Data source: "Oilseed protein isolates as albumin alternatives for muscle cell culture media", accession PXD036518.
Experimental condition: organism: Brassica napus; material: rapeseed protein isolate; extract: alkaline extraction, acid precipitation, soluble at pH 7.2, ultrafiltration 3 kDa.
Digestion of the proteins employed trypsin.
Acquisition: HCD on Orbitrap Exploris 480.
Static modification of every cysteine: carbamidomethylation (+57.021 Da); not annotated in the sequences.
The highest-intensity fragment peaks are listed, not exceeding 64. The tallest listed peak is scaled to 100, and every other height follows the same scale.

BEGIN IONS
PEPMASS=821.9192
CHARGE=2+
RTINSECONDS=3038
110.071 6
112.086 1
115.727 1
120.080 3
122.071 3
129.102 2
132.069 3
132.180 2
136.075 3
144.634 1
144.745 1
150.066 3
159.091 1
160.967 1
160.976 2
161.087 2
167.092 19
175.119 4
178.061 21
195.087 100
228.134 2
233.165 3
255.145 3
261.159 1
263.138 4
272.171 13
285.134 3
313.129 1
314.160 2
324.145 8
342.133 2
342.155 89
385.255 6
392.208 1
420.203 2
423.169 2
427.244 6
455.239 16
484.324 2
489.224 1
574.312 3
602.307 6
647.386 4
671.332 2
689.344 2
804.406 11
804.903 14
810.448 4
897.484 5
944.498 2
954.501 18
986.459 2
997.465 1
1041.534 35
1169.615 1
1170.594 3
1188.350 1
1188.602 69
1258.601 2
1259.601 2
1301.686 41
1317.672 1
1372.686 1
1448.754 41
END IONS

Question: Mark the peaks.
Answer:
175.12: y1 +R
272.17: y2 +P
385.26: y3 +I
484.32: y4 +V
647.39: y5 +Y
810.45: y6 +Y
897.48: y7 +S
954.50: y8 +G
1041.53: y9 +S
1188.60: y10 +F
1301.69: y11 +I
1448.75: y12 +F
195.09: b2 +GH
342.16: b3 +F
455.24: b4 +I
602.31: b5 +F
689.34: b6 +S
255.15: y2-NH3
1170.59: y10-H2O
324.15: b3-H2O
671.33: b6-H2O
167.09: a2
314.16: a3
427.24: a4
574.31: a5
233.17: internal FI-CO
261.16: internal FI
263.14: internal YV
285.13: internal HF
110.07: imm. H
112.09: imm. R-NH3
120.08: imm. F
136.08: imm. Y

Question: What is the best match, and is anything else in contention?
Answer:
1. GHFIFSGSYYVIPR - confident, 99%

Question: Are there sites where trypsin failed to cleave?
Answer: Zero missed sites.

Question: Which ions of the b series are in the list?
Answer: b2, b3, b4, b5 and b6.

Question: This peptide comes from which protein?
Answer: (rape) hypothetical protein (BnaC09g14950D, A0A078GZH0, Brassica napus), residues 29 to 42.